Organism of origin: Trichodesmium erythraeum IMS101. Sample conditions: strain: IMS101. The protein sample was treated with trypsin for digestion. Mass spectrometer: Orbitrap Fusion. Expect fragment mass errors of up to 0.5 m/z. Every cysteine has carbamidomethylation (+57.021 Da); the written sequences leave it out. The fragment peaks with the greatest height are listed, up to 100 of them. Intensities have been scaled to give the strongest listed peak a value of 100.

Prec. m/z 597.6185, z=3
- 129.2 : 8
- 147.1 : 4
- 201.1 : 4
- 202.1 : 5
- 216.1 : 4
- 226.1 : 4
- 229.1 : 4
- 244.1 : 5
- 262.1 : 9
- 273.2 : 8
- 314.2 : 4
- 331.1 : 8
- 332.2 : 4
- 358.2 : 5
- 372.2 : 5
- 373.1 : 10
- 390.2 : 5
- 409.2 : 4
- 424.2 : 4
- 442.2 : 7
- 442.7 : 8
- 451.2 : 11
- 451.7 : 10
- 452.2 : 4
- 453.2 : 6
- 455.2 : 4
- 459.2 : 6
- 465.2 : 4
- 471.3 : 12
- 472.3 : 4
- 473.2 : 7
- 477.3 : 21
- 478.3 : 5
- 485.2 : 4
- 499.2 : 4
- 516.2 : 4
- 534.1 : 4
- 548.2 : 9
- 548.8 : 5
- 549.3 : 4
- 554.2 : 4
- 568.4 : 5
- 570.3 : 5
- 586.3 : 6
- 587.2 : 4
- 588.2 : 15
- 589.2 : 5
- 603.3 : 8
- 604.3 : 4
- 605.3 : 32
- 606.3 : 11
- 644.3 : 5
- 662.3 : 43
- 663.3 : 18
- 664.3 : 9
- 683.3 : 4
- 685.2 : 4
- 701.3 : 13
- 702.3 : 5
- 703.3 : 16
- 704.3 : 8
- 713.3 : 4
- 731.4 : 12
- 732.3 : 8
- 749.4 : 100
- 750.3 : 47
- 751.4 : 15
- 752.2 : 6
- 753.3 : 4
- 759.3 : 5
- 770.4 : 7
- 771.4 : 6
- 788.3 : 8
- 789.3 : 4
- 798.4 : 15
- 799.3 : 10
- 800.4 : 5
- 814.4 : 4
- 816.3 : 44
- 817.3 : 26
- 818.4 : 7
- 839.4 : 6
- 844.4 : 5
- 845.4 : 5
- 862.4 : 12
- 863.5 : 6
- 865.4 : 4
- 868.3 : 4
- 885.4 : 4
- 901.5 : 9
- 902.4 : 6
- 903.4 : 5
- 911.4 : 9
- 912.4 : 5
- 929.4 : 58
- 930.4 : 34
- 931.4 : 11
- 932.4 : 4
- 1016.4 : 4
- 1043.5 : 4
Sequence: LN(+0.98)GGKDDDLLSGGASQDK [very high, 99%]
Mods: deamidation on N2
Precursor mass error: +0.4 ppm
Share of listed intensity explained: 66%
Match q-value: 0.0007
Precursor neutral mass: 1789.834 Da
Stretches of unproven order: G3-K5
Peak identities:
y8 749.4
b9 929.4
y8 iso1 750.3
b8 816.3
y7 662.3
b9 iso1 930.4
y6 605.3
b8 iso1 817.3
y4 477.3
y7 iso1 663.3
y6-NH3 588.2
b8-H2O 798.4
b7 701.3
y9 862.4
y8-H2O 731.4
b5 471.3
y6 iso1 606.3
y3-NH3 373.1
y5 548.2
y2 262.1
b9-H2O 911.4
y1-H2O 129.2
a8 788.3
y12^2+ 603.3
y9 iso1 863.5
b6 586.3
y17^2+ 839.4
y4-H2O 459.2
b5-H2O 453.2
y4 iso1 478.3
y3-H2O 372.2
b7 iso1 702.3
y7-H2O 644.3
y2-H2O 244.1
y3 390.2
y6-NH3 iso1 589.2
a2 201.1
b2 229.1
b9^2+ 465.2
y1 147.1
b7-H2O 683.3
b5 iso1 472.3